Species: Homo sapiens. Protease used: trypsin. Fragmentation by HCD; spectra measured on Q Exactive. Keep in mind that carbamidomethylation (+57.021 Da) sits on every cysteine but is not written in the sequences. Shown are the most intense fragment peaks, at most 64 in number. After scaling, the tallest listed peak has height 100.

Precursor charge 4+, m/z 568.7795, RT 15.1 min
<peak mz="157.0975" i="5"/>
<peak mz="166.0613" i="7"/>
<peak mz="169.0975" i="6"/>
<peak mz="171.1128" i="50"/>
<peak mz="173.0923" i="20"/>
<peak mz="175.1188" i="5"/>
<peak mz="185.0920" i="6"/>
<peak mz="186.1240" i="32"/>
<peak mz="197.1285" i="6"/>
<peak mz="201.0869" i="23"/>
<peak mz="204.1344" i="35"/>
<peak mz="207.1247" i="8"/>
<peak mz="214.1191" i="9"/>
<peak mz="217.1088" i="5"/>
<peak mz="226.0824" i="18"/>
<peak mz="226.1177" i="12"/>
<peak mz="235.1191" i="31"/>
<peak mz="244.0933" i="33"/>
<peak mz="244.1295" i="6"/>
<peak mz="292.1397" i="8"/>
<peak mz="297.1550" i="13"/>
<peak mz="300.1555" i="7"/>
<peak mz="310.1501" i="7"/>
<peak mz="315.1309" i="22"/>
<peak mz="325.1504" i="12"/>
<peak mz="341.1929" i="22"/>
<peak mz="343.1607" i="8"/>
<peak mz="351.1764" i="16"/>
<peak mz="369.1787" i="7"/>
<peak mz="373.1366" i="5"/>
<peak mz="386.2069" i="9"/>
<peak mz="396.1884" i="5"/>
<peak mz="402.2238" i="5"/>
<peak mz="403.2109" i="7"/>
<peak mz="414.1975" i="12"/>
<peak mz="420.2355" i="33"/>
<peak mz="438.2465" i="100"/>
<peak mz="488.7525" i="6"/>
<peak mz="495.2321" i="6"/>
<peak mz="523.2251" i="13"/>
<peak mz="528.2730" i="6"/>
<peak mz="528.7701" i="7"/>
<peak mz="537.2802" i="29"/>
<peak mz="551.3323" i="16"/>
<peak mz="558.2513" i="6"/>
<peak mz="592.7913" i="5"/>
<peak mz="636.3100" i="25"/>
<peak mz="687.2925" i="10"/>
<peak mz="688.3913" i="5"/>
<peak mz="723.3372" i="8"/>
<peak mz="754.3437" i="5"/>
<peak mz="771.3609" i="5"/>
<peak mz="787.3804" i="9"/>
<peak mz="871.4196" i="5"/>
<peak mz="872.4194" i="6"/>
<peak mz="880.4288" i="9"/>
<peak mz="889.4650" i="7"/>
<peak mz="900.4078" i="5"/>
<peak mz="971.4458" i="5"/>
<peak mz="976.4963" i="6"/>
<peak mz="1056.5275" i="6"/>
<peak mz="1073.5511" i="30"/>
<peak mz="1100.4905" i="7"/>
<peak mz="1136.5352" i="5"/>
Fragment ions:
y2 +GK: 204.13
y3 +H: 341.19
y4 +P: 438.25
y5 +I: 551.33
y6 +H: 688.39
y8 +SN: 889.47
y9 +S: 976.50
y9^2: 488.75
y10 +P: 1073.55
y10^2: 537.28
y13^2 +NEE: 723.34
y16^2 +ADK: 880.43
b2 +VA: 171.11
b3 +E: 300.16
b4 +N: 414.20
y2-H2O: 186.12
y4-H2O: 420.24
y10-NH3: 1056.53
y10-H2O^2: 528.27
y10-NH3^2: 528.77
y11-H2O^2: 592.79
y16-H2O^2: 871.42
b4-H2O: 396.19
a4: 386.21
internal-PS-CO: 157.10
internal-AE-CO: 173.09
internal-PS: 185.09
internal-AE: 201.09
internal-PH-CO: 207.12
internal-NV: 214.12
internal-EN-H2O: 226.08
internal-PH: 235.12
internal-EN: 244.09
internal-DK: 244.13
internal-PHG: 292.14
internal-AEN: 315.13
internal-ENV-H2O: 325.15
internal-ENV: 343.16
internal-NEE: 373.14
internal-PSSNH: 523.23
internal-PSSNHI: 636.31
Match: VAENVADKNEEPSSNHIPHGK
Reliability: high
Modified residues: none
Elemental formula: C95H150N30O35
Precursor error: +0.4 ppm
Protein match: Protein GOLM2 (GOLM2, Q6P4E1)
Organism: Homo sapiens
Observed mass: 2271.089 Da